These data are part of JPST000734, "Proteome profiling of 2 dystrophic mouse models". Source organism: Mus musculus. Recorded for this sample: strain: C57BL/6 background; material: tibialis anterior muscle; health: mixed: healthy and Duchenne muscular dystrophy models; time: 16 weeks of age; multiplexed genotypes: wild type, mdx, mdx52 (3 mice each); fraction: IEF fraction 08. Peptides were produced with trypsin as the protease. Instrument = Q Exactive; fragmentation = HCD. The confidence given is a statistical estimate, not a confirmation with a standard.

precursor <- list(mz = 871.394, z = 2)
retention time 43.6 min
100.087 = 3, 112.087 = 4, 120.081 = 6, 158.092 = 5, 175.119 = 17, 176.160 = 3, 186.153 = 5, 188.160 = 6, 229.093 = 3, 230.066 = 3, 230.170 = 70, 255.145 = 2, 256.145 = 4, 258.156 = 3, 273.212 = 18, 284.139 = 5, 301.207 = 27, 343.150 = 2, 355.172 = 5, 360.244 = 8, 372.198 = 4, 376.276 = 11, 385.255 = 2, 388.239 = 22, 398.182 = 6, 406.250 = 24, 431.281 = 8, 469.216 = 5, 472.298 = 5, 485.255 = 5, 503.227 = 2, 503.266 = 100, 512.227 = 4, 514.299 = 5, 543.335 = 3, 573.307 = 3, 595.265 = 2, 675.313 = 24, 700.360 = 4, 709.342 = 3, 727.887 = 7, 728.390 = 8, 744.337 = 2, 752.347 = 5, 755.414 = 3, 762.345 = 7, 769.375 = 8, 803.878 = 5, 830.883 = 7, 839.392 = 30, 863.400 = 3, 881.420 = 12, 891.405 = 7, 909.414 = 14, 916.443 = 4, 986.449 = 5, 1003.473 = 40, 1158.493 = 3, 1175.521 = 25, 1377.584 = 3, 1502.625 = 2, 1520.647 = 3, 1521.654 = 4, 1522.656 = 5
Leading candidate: [TMT6plex]-ASN[Deamidated]GDSFPWNNM[Oxidation]R (0.65) / [TMT6plex]-ASN[Deamidated]GDSFPW[Oxidation]NNMR (0.25) / [TMT6plex]-ASN[Deamidated]GDSFP[Oxidation]WNNMR (0.10)
The site of the modification is ambiguous.
Labelled peaks for the leading candidate:
  112.087 imm(R-NH3)
  120.081 imm(F)
  158.092 y1-NH3
  175.119 y1
  229.093 int NN
  230.170 whole tag
  256.145 int PW-CO
  258.156 y2-CH4SO
  273.212 a1
  284.139 int PW
  301.207 b1
  360.244 a2
  372.198 y3-CH4SO
  388.239 b2
  398.182 int PWN
  485.255 b3-H2O
  503.266 b3
  512.227 int PWNN
  675.313 b5
  744.337 b6-H2O
  762.345 b6
  769.375 y6-CH4SO
  839.392 precursor-CH4SO 2+
  881.420 a7
  891.405 b7-H2O
  909.414 b7
  916.443 y7-CH4SO
  1003.473 y8-CH4SO
  1175.521 b9-NH3
  1377.584 y12-CH4SO